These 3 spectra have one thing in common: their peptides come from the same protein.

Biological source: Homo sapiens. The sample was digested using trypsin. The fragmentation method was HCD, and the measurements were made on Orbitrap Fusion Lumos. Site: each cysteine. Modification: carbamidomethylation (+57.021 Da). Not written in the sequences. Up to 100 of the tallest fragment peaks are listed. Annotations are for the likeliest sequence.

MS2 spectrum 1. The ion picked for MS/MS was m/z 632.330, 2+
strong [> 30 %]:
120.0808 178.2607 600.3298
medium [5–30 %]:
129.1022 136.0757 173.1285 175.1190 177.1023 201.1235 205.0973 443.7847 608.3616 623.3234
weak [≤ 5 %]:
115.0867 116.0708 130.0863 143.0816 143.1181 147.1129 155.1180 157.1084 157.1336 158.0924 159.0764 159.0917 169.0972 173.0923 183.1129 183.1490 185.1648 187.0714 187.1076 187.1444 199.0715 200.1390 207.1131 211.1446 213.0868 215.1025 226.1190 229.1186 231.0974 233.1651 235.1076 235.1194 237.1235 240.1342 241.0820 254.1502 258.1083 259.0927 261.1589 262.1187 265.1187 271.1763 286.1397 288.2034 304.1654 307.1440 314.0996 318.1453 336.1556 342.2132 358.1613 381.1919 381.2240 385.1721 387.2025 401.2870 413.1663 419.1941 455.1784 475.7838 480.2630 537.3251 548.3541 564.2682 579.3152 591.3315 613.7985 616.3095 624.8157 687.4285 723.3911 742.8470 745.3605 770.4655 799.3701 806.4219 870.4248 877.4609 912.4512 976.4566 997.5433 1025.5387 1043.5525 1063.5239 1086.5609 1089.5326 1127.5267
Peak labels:
mz,ion
600.33,parent-CH4SO++
120.08,Imm-F
175.12,y1+
443.78,y7-CH4SO++
623.32,parent-H2O++
475.78,y7++
385.17,a4+
288.20,y2+
158.09,y1-NH3+
687.43,y5-NH3+
1025.54,b9-CH4SO+
548.35,y4+
271.18,y2-NH3+
912.45,b8-CH4SO+
401.29,y3+
157.11,y1-H2O+
314.10,b3+
1089.53,b9+
413.17,b4+
199.07,b2+
799.37,b7-CH4SO+
976.46,b8+
Putative peptide: (pyro)-QSDVM(ox)RFLLR - high
Another precursor seems to contribute: GFGFVTYATVEEVDAAM(ox)NARPHK (4+, m/z 632.31): y1+ 147.11, b2+ 205.10, b3+ 262.12, y3+ 381.22, y4+ 537.33, y5+ 608.36

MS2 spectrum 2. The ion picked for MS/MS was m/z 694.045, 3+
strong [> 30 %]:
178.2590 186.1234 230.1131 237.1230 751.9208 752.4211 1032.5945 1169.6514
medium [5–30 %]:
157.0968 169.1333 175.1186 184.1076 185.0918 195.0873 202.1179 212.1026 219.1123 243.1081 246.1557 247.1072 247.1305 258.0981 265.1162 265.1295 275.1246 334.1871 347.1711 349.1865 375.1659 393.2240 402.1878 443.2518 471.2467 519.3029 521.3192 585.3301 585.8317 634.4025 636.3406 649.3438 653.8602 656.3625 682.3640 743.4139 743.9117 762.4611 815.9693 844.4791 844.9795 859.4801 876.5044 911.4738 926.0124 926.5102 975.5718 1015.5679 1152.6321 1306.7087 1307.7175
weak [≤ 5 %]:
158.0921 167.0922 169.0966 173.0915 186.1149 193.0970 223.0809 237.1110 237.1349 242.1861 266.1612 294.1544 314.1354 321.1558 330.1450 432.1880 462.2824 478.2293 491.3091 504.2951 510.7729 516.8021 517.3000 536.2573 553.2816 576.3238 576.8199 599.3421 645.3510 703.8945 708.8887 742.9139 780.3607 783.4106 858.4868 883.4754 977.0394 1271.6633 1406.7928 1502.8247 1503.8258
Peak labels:
mz,ion
1032.59,y9+
186.12,int(GK)
1169.65,y10+
230.11,b3+
237.12,int(TY-CO)
752.42,y13++ 13C
751.92,y13++
175.12,y1+
334.19,int(PVH)
876.50,y7+
585.83,y10++ 13C
585.33,y10++
212.10,b3-H2O+
653.86,y11++
275.12,int(HH)
975.57,y8+
844.98,y15++ 13C
393.22,y3+
926.51,y16++ 13C
521.32,y4+
911.47,b9+
195.09,int(HG)
1307.72,y11+ 13C
634.40,y5+
1306.71,y11+
219.11,int(FA)
1015.57,y9-NH3+
471.25,int(PVHH)
762.46,y6+
844.48,y15++
349.19,int(YGK)
926.01,y16++
243.11,int(NQ)
375.17,b4-H2O+
859.48,y7-NH3+
246.16,y2+
157.10,int(GV)
743.91,y13-NH3++ 13C
1152.63,y10-NH3+
247.11,int(TY-H2O)
743.41,y13-NH3++
247.13,int(HH-CO)
265.12,int(TY)
815.97,y14++
202.12,a3+
432.19,b5-H2O+
517.30,y9++ 13C
576.82,y10-NH3++
237.13,int(VH)
173.09,int(AT)
883.48,a9+
516.80,y9++
1503.83,y13+ 13C
645.35,y11-NH3++
504.30,y4-NH3+
462.28,int(KPVH)
294.15,int(HGV)
158.09,y1-NH3+
1502.82,y13+
242.19,int(LK)
553.28,b11++
167.09,int(HG-CO)
Putative peptide: GATYGKPVHHGVNQLKFAR - high

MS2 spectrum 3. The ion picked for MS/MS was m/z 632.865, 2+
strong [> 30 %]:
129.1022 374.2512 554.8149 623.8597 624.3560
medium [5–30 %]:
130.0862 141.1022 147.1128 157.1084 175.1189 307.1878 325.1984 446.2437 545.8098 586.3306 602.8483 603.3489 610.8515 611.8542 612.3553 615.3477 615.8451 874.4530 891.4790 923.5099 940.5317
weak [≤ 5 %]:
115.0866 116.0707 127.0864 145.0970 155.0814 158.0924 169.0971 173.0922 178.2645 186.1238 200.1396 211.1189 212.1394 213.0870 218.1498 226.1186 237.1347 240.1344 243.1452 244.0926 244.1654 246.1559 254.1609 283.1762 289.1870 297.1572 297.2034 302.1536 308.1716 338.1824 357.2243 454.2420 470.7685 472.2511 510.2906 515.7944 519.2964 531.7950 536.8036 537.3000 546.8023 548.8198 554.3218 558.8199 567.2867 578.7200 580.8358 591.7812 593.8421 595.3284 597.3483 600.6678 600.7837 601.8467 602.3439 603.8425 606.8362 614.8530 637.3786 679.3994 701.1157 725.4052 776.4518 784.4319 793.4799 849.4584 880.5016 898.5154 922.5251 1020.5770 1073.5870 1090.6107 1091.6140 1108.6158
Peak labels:
mz,ion
624.36,parent-NH3++
623.86,parent-H2O++
374.25,y3+
175.12,y1+
325.20,b3+
874.45,b8-NH3+
891.48,b8+
446.24,b8++
545.81,b10++
157.11,y1-H2O+
923.51,y8-NH3+
307.19,b3-H2O+
586.33,y5+
940.53,y8+
141.10,a2+
510.29,b9++
169.10,b2+
246.16,y2+
308.17,b3-NH3+
472.25,y4-NH3+
297.20,a3+
679.40,b6+
158.09,y1-NH3+
1090.61,b10+
1073.59,b10-NH3+
470.77,y8++
537.30,b10-NH3++
548.82,y9++
357.22,y3-NH3+
597.35,y10++
922.53,y8-H2O+
200.14,int(KA)
213.09,int(PD)
254.16,int(PR)
725.41,y6-NH3+
536.80,b10-H2O++
776.45,b7+
567.29,int(PTRPD)
Putative peptide: APRPTRPDKAR - high

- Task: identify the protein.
  Large ribosomal subunit protein eL15 (RPL15, P61313).

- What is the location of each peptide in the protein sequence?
  QSDVMRFLLR (15-24), APRPTRPDKAR (39-49), GATYGKPVHHGVNQLKFAR (78-96).

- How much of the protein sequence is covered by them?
  40 of the 204 residues, or 20%.